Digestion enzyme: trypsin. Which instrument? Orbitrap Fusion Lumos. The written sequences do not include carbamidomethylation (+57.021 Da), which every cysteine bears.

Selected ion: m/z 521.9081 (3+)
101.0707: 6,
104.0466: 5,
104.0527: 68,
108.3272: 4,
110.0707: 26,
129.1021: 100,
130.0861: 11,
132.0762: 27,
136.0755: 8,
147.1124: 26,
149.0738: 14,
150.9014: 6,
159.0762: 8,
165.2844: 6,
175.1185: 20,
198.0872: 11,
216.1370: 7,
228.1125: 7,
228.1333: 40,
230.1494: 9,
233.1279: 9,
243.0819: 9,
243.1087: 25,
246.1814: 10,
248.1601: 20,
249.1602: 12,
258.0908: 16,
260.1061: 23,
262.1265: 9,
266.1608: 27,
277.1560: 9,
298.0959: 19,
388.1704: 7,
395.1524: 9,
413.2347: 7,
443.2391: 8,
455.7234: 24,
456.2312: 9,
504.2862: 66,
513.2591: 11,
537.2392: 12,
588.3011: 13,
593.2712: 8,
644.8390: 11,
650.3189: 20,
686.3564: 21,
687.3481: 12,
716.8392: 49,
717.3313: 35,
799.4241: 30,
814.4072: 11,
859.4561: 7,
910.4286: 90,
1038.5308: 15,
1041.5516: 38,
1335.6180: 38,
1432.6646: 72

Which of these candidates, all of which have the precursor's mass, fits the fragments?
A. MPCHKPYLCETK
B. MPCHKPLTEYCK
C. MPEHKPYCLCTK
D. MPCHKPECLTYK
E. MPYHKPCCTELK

A

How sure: 99%
Peak assignments: 104.05 (imm(M)), 110.07 (imm(H)), 129.10 (y(1)-H2O), 130.09 (y(1)-NH3), 136.08 (imm(Y)), 147.11 (y(1)), 230.15 (y(2)-H2O), 248.16 (y(2)), 249.16 (int YL-CO), 258.09 (int PC), 266.16 (int HK), 277.16 (int YL), 298.10 (int CH), 395.15 (int PCH), 455.72 (y(7)++), 537.24 (y(4)), 588.30 (y(9)++), 650.32 (y(5)), 716.84 (y(11)++), 910.43 (y(7)), 1038.53 (y(8)), 1335.62 (y(10)), 1432.66 (y(11))